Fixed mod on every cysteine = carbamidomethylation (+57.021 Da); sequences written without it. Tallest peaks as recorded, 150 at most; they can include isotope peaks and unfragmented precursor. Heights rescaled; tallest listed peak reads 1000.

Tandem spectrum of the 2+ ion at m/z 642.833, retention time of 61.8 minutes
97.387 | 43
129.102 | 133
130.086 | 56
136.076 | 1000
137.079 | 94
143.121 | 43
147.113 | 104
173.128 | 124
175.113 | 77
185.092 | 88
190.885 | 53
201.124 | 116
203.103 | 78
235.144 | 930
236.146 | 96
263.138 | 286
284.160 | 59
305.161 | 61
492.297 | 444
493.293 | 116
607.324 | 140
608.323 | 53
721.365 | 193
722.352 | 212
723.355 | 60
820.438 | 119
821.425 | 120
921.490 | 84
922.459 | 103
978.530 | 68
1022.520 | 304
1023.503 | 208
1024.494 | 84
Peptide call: YVTTVNDGIFR, 0.99
Modifications: none
Formula: C58H89N15O18
Intensity explained: 73%
Cleavages seen: 6 of 10
Protein's organism: Streptococcus pneumoniae
Identified fragments:
492.30	y4+
607.32	y5+
721.37	y6+
820.44	y7+
921.49	y8+
1022.52	y9+
263.14	b2+
305.16	y2-NH3+
235.14	a2+
173.13	int(VT-CO)
185.09	int(TT-H2O)
201.12	int(VT)
203.10	int(TT)
136.08	imm(Y)
137.08	imm(Y) isotope
236.15	a2+ isotope
608.32	y5+ isotope

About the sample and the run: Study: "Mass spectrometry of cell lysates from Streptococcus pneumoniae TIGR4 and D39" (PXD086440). Species listed for the study: Streptococcus pneumoniae TIGR4 and Streptococcus pneumoniae D39. Cell lysates of Streptococcus pneumoniae strains TIGR4, a TIGR4 prp deletion mutant and D39 were fractionated by size-exclusion chromatography to identify an unknown protease. Protein bands from SDS-PAGE of the collected fractions were excised and identified by LC-MS/MS. Sample details: strain: D39; genotype: wild type; material: cell lysate; extract: size-exclusion fractions 4-5, >10 kDa, SDS-PAGE band. Digested with trypsin. Instrument used: Q Exactive HF.